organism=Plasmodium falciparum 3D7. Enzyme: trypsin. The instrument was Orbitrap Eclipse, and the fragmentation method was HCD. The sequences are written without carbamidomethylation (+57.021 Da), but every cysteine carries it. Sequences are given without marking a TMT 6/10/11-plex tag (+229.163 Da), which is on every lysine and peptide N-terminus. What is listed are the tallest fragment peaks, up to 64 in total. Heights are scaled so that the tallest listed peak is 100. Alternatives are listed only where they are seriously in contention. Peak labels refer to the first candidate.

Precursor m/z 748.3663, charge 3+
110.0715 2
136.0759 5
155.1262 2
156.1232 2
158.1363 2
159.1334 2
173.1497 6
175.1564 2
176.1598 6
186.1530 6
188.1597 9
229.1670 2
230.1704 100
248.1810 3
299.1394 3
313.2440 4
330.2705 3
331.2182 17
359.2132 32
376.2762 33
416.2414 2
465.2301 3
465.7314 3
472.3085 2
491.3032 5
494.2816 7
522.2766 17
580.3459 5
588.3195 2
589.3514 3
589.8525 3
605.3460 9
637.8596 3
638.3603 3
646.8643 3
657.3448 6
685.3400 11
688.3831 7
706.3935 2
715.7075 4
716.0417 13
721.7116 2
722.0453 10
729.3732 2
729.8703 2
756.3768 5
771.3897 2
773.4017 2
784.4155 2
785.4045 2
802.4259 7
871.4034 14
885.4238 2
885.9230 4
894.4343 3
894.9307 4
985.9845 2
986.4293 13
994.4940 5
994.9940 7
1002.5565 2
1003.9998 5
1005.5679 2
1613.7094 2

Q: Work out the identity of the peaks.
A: {"whole tag": 230.17, "y1": 376.28, "b1": 359.21, "b2": 522.28, "a1": 331.22, "b5": 871.40, "b6": 986.43, "b3": 685.34, "y3": 605.35, "a2": 494.28, "y5-H3PO4": 802.43, "y4-H3PO4": 688.38, "a3": 657.34, "y6-H3PO4^2": 580.35, "imm. Y": 136.08, "b4": 756.38, "y2": 491.30, "precursor-H3PO4^3": 715.71, "b11-H3PO4^2 iso1": 885.92, "y7-H3PO4^2 iso1": 638.36, "y7-H3PO4^2": 637.86, "KN internal": 472.31, "b8^2 iso1": 729.87, "y3-NH3": 588.32, "b8^2": 729.37, "b11-H3PO4^2": 885.42}

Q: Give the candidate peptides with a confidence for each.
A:
* EYYADDKNT(+79.97)NDK (99%)

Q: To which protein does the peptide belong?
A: MA3 domain-containing protein, putative (PF3D7_1457300, Q8IKQ7), residues 246 to 257.

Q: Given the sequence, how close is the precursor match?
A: The theoretical m/z is 748.3661, which gives an error of +0.3 ppm.

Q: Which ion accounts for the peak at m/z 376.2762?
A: m/z 376.2762 is identified as y1, representing the last residue (K), charge 1+.

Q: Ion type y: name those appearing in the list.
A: y1, y2 and y3.